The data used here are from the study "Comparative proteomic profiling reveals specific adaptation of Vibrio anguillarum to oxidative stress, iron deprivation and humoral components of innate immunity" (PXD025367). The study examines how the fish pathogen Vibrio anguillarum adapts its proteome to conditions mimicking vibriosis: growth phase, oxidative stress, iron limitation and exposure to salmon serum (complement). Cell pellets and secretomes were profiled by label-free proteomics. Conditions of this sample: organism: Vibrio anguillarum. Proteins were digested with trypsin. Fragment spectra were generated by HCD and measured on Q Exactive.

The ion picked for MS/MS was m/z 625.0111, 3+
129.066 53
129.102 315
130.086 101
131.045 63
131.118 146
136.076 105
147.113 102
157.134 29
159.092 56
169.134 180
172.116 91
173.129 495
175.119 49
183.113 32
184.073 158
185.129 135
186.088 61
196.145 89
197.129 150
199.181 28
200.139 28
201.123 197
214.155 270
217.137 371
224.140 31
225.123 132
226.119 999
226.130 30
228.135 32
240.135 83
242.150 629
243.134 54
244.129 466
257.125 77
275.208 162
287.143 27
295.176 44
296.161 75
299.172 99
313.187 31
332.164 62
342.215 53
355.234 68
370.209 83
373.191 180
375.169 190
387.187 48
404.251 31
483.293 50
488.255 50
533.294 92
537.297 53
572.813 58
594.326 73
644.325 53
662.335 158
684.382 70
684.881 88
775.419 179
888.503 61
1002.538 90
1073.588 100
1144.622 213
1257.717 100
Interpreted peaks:
147.113  y1 +K
275.208  y2 +K
404.251  y3 +E
533.294  y4 +E
662.335  y5 +E
775.419  y6 +I
888.503  y7 +L
1002.538  y8 +N
1073.588  y9 +A
537.297  y9(2+)
1144.622  y10 +A
572.813  y10(2+)
1257.717  y11 +I
131.045  b1 +[Carbamyl]-S
244.129  b2 +L
375.169  b3 +M
488.255  b4 +L
129.102  y1-18
130.086  y1-17
644.325  y5-18
684.382  y12-18(2+)
684.881  y12-17(2+)
226.119  b2-18
157.134  internal-IA-28
185.129  internal-IA
186.088  internal-AN
200.139  internal-NL-28
214.155  internal-LQ-28
225.123  internal-IE-18
228.135  internal-NL
242.150  internal-LQ
243.134  internal-IE
257.125  internal-AAN
299.172  internal-ANL
313.187  internal-QIA
355.234  internal-LQI
370.209  internal-IAAN
373.191  internal-MLQ
387.187  internal-EEK
Putative peptide: [Carbamyl]-SLMLQIAANLIEEEKK
Confidence: 90%
Modifications: carbamylation on the N-terminus
Share of listed intensity explained: 68%
Bonds covered: 15 of 15
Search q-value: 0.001
Neutral mass: 1872.011 Da
Residues whose order the peaks leave open: none